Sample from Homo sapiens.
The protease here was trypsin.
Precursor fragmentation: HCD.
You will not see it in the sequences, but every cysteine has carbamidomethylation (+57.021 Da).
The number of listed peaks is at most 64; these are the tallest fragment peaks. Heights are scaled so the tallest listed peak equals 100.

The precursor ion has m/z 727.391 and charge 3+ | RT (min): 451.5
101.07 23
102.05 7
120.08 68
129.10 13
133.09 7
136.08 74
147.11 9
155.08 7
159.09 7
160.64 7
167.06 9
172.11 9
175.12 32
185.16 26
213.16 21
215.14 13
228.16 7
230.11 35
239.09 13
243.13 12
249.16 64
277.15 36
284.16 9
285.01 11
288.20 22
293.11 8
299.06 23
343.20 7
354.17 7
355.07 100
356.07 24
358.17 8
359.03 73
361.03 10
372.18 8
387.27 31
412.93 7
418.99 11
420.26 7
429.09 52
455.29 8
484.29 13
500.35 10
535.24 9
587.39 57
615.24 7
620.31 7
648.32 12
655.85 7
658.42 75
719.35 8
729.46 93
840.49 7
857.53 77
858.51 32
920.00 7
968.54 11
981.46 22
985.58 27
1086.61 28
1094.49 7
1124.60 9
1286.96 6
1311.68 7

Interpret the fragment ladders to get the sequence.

The 3+ precursor at m/z 727.391 corresponds to a neutral mass of 2179.151 Da.

y series, read from the C-terminus, beginning at water plus a proton (19.018):
y1 175.12: +156.10 = R
y2 288.20: +113.08 = L/I
y3 387.27: +99.07 = V
y4 500.35: +113.08 = L/I
y5 587.39: +87.04 = S
y6 658.42: +71.03 = A
y7 729.46: +71.04 = A
y8 857.53: +128.07 = Q
y9 985.58: +128.05 = Q
Taking the last y ion from MH+ leaves 1194.58 = unidentified residues

Stepping through the b ions from the N-terminus, beginning from a proton (1.007):
b2 277.15: +276.14 = a gap that may be L/I + Y (this step gives no order)
b4 535.24: +258.09 = possibly E + E
b5 648.32: +113.08 = L/I
b6 719.35: +71.03 = A
b8 981.46: +262.11 = a gap that may be D + F (this step gives no order)

Between the cleavages of b 981.46 and y 985.58, by the precursor mass: 214.13 = a gap that may be L/I + T (this step gives no order)

Result: (276.14 Da)(258.09 Da)LA(262.11 Da)(214.13 Da)QQAASLVLR, incomplete where a mass is shown. Mass does not tell L from I, so L stands for either.

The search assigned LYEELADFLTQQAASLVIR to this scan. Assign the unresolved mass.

Gap 276.14 -> LY (276.147)
Gap 258.09 -> EE (258.085)
Gap 262.11 -> DF (262.095)
Gap 214.13 -> LT (214.132)
The whole peptide comes to 2179.152 Da, against 2179.151 measured.

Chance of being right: 99%
Ions assigned: 729.46 = y7; 857.53 = y8; 658.42 = y6; 136.08 = imm(Y); 120.08 = imm(F); 249.16 = a2; 587.39 = y5; 277.15 = b2; 230.11 = int. TQ; 175.12 = y1; 387.27 = y3; 985.58 = y9; 185.16 = int. LV-CO; 101.07 = imm(Q); 981.46 = b8; 288.20 = y2; 213.16 = int. LV; 215.14 = int. LT; 484.29 = y9-H2O++; 243.13 = int. EL; 648.32 = b5; 968.54 = y9-NH3; 500.35 = y4; 535.24 = b4; 719.35 = b6; 372.18 = int. EEL; 358.17 = int. TQQ; 293.11 = int. YE; 102.05 = imm(E); 420.26 = y8-H2O++; 354.17 = int. EEL-H2O; 840.49 = y8-NH3